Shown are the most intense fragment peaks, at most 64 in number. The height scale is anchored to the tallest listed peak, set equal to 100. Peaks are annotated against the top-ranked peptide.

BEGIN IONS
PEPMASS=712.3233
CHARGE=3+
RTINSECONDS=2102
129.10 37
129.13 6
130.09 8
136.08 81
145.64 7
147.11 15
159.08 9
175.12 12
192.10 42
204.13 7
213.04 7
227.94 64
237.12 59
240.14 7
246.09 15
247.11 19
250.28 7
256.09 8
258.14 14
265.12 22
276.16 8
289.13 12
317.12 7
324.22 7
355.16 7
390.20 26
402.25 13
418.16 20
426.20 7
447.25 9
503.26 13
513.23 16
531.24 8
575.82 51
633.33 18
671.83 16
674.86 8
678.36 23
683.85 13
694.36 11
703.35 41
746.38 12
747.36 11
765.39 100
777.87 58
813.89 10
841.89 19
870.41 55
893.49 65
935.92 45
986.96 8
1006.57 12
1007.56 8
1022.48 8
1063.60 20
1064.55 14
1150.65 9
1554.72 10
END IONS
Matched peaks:
136.08 → imm Y
237.12 → a2
777.87 → y12++
870.41 → y15++
935.92 → y16++
129.10 → y1-H2O
390.20 → y3
265.12 → b2
841.89 → y14++
247.11 → b2-H2O
671.83 → y10++
147.11 → y1
246.09 → int. MGG
1064.55 → y8
258.14 → y2-H2O
1554.72 → y12
130.09 → y1-NH3
276.16 → y2
First choice: YTMGGAPDYDRSQW(+3.99)LNEK
ID confidence: very likely
PTMs: oxidation to kynurenine on W14; Monoisotopic mass: 2133.9426 Da; Bonds covered: 9 of 17; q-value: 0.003; Source protein: Glutathione S-transferase (LOC101705794, G5BQX2); Measured neutral mass: 2133.948 Da; Residues the ladder does not order: Y1-T2, G5-A6, P7-D8, Y9-D10, R11-L15

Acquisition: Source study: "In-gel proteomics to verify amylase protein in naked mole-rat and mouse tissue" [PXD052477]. Species listed for the study: Mus musculus and Heterocephalus glaber. Enzymatic digestion was performed using trypsin. The mass spectrometer used was Orbitrap Exploris 480, with HCD as the fragmentation method.